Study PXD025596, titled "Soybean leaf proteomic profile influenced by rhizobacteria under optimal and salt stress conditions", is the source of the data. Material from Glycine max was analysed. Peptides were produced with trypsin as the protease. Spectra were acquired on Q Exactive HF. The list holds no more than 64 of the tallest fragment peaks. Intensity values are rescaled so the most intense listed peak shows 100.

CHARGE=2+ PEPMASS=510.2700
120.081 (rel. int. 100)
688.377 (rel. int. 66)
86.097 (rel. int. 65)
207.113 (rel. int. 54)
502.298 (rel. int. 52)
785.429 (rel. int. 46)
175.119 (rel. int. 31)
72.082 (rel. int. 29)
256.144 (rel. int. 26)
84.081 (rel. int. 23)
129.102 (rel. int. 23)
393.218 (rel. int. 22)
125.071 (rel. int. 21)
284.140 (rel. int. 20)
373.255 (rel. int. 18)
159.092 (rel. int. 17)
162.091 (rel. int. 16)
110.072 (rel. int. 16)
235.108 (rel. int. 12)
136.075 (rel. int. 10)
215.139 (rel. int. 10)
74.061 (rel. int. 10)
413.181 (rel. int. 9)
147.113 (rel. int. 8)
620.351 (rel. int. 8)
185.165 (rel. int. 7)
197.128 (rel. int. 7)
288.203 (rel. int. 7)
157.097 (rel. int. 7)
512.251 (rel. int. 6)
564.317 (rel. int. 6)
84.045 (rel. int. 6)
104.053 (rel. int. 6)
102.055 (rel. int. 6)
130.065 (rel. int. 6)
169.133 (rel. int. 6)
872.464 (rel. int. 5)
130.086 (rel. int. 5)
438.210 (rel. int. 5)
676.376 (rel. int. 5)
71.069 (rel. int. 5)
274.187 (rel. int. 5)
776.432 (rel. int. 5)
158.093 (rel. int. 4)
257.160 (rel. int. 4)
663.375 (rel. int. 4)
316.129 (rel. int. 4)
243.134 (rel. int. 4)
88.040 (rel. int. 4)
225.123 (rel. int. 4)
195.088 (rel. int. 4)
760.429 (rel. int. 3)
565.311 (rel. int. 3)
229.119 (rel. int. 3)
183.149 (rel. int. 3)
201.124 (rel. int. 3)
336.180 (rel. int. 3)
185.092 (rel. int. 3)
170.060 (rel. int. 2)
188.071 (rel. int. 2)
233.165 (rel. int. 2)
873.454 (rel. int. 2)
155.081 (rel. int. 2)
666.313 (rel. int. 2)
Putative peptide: FSPWEVVR - 0.99
Elemental formula: C49H70N12O12; Error: +1.8 ppm; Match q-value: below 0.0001; Neutral mass: 1018.525 Da
Ion assignments: 175.119 is y1, 274.187 is y2, 373.255 is y3, 502.298 is y4, 688.377 is y5, 785.429 is y6, 393.218 is y6 2+, 872.464 is y7, 235.108 is b2, 158.093 is y1-NH3, 257.160 is y2-NH3, 336.180 is y5-NH3 2+, 207.113 is a2, 157.097 is int(SP-CO), 185.092 is int(SP), 201.124 is int(EV-CO), 229.119 is int(EV), 256.144 is int(PW-CO), 284.140 is int(PW), 316.129 is int(WE), 413.181 is int(PWE), 512.251 is int(PWEV), 72.082 is imm(V), 84.045 is imm(E-H2O), 102.055 is imm(E), 120.081 is imm(F), 159.092 is imm(W)